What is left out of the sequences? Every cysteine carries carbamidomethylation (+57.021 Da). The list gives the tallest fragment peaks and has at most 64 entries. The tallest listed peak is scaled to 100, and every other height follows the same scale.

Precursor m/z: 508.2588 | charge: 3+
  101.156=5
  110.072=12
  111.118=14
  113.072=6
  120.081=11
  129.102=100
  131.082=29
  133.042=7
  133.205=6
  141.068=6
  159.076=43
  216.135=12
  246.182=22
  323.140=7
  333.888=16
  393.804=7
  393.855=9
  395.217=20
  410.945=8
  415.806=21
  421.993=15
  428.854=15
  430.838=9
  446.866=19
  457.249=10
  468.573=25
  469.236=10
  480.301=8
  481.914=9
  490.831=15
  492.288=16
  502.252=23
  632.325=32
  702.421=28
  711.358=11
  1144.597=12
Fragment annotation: 131.082: a2, 133.042: imm(C(cam)), 141.068: b2-H2O, 159.076: b2, 246.182: y2, 457.249: internal PLM(ox)V, 492.288: y4, 502.252: precursor-H2O³⁺, 632.325: y11²⁺, 702.421: y6, 711.358: y13²⁺
Sequence: TGTGESKCPLM(ox)VKV - 90%
From protein: Transthyretin (TTR, P02766) | Location: 23-36 | Species: Homo sapiens | Residues the ladder does not order: G4-C8, P9-L10, M11-V12, K13-V14

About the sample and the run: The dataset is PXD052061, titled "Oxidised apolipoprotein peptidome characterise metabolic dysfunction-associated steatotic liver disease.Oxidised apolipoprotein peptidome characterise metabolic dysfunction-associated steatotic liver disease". Species: Homo sapiens. Experimental condition: material: serum. Protease digestion: not performed. Data acquired on Q Exactive.